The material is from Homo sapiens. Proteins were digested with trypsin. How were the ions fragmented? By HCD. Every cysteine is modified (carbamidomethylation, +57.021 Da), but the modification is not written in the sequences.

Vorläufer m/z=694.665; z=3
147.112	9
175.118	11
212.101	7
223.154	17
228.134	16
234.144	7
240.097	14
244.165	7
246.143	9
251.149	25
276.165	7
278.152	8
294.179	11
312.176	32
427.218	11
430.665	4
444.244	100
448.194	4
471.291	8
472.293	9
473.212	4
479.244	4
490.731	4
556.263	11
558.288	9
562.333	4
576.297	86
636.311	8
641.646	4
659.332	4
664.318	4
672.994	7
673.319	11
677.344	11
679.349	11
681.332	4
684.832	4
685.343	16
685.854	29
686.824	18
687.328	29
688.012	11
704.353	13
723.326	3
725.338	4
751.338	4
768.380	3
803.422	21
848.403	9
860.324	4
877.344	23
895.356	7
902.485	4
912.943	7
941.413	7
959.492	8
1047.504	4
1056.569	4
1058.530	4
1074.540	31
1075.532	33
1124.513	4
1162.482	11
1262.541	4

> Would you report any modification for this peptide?
Yes. To report: deamidation on N10.

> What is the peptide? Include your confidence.
EQNTGHNNIN[Deamidated]GVVQPSGTSK
Probability correct: 99%

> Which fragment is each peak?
{"147.11": "y_1", "234.14": "y_2", "240.10": "b_2-H2O", "479.24": "y_5", "558.29": "y_6-H2O", "576.30": "y_6", "687.33": "y_7-NH3", "704.35": "y_7", "768.38": "y_15-NH3(2+)", "803.42": "y_8", "877.34": "b_8-H2O", "895.36": "b_8", "902.49": "y_9", "912.94": "y_18(2+)", "1074.54": "y_11", "1162.48": "b_11-H2O", "1262.54": "b_12-NH3"}

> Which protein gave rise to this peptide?
Enhancer of polycomb homolog 2 (EPC2, Q52LR7), residues 657 to 676.